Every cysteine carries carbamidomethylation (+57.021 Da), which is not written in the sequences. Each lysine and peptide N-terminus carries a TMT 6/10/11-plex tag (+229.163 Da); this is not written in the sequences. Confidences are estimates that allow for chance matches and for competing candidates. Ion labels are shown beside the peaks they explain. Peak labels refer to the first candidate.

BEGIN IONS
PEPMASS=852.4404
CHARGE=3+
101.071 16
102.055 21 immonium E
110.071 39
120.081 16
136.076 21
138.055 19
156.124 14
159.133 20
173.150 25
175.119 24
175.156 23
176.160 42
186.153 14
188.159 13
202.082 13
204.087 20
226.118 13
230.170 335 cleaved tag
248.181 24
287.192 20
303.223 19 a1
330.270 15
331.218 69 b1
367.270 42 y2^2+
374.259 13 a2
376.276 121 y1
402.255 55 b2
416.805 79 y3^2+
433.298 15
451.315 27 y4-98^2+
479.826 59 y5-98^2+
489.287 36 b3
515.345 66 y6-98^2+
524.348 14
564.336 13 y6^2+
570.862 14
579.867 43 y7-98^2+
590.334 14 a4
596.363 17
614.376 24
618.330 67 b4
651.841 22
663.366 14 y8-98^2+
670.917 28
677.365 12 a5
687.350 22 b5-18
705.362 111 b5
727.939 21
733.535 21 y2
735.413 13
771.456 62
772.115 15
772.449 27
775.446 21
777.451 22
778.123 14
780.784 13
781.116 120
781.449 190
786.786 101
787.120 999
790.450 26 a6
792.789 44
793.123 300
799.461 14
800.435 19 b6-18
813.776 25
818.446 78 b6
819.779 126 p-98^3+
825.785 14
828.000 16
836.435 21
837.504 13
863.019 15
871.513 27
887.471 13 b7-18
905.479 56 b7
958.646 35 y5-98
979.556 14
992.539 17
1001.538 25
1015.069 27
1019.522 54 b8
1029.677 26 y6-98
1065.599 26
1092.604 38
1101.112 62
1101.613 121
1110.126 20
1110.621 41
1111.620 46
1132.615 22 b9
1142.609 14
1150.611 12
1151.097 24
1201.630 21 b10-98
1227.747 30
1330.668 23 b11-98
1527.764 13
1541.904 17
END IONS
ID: TASESISNLS(ph)EAGS(ph)VKK [near certain, 99%]
PTMs: phosphorylation on S10 and phosphorylation on S14
Molecular formula: C94[13C]12H184N23[15N]3O41P2
Calculated monoisotopic mass: 2554.2901 Da
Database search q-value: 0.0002
Order not fixed by the main ion series: S10-E11, A12-S14

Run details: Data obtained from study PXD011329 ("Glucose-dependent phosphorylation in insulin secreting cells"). Taxon: Rattus norvegicus. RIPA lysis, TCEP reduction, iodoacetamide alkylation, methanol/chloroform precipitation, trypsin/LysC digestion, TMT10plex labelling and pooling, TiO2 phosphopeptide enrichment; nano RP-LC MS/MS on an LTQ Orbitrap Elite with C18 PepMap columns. Recorded for this sample: strain: INS-1E; material: cell lysate; medium: Krebs-Ringer bicarbonate HEPES buffer; extract: TiO2 phosphopeptide-enriched; multiplexed conditions: high glucose 16.7 mM and low glucose 2.5 mM at 5, 30 and 60 min. Digestion was done with trypsin. For these measurements the instrument was LTQ Orbitrap Elite.